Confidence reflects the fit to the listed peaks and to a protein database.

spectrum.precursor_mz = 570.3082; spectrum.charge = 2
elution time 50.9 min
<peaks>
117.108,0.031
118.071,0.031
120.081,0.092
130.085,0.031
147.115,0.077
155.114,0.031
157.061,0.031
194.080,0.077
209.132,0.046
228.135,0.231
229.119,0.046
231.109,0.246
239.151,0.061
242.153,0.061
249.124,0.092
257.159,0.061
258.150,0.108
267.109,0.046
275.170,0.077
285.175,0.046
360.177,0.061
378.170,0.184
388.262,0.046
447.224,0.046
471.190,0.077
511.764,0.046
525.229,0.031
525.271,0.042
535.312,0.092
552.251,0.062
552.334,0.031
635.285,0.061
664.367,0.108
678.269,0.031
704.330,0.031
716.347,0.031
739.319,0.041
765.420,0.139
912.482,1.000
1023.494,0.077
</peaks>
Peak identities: 147.115 = y1 +K, 275.170 = y2 +Q, 388.262 = y3 +I, 664.367 = y5 +EF, 765.420 = y6 +T, 912.482 = y7 +F, 228.135 = b2 +VQ, 130.085 = y1-NH3, 257.159 = y2-H2O, 1023.494 = y8-NH3, 511.764 = y8-H2O++, 249.124 = int(FT), 120.081 = immonium F
Potential peptides:
* VQFTEFIQK [99%]
Mods: none
Formula: C54H82N12O15
Monoisotopic mass: 1138.6023 Da
Precursor error: -0.4 ppm
Share of listed intensity explained: 55%
Residues the ladder does not order: V1-Q2, E5-F6

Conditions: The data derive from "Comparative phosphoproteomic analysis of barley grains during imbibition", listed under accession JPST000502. Experimental condition: organism: Hordeum vulgare; strain: Golden Promise; material: embryo; extract: phosphopeptide enrichment (HAMMOC, titania). The digesting enzyme was trypsin. Recorded on TripleTOF 5600.